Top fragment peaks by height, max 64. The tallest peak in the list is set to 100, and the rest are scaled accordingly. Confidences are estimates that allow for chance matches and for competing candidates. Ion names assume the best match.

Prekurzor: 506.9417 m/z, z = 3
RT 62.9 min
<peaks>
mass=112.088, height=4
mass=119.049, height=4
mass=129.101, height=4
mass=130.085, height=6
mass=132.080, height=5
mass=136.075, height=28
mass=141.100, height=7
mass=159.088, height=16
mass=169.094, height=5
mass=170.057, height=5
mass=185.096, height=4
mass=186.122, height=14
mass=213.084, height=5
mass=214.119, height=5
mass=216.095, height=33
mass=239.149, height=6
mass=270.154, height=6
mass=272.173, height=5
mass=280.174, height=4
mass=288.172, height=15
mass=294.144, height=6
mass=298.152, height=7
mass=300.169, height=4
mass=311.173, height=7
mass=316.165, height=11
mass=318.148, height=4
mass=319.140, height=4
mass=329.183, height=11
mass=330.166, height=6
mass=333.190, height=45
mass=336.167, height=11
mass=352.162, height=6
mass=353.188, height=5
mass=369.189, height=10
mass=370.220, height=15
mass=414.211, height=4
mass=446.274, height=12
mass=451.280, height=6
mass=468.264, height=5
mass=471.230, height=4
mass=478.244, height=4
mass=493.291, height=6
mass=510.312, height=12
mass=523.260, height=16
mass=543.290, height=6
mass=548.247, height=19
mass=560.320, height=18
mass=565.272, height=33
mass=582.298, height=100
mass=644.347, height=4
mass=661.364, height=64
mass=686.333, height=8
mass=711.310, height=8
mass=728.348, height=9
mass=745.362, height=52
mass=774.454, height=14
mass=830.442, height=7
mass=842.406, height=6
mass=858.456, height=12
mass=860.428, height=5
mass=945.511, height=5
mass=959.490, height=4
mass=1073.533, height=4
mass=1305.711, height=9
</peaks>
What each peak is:
mz,ion
333.190,y2 +WK
446.274,y3 +I
560.320,y4 +N
661.364,y5 +T
774.454,y6 +L
1305.711,y10
214.119,b2 +NV
370.220,b3 +R
582.298,b5 +PD
745.362,b6 +Y
858.456,b7 +L
959.490,b8 +T
1073.533,b9 +N
129.101,y1-H2O
130.085,y1-NH3
316.165,y2-NH3
543.290,y4-NH3
644.347,y5-NH3
353.188,b3-NH3
565.272,b5-NH3
728.348,b6-NH3
186.122,a2
272.173,IW-CO internal
300.169,IW internal
311.173,LTN-H2O internal
329.183,LTN internal
369.189,RPD internal
414.211,NIW internal
112.088,imm. R-NH3
136.075,imm. Y
Candidate: NVRPDYLTNIWK
Probability correct: 99%
Other candidates: none
Mods: none
Chemical formula: C70H107N19O19
Monoisotopic mass: 1517.7991 Da
Mass error: +2.8 ppm
Matched intensity: 66%
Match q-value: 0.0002
Neutral mass: 1517.803 Da
Residues the ladder does not order: N1-V2, P4-D5, W11-K12

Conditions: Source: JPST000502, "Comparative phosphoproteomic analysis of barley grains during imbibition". Sample details: organism: Hordeum vulgare; strain: Golden Promise; material: embryo; extract: phosphopeptide enrichment (HAMMOC, titania). Peptides were produced with trypsin as the protease. Instrument: TripleTOF 5600.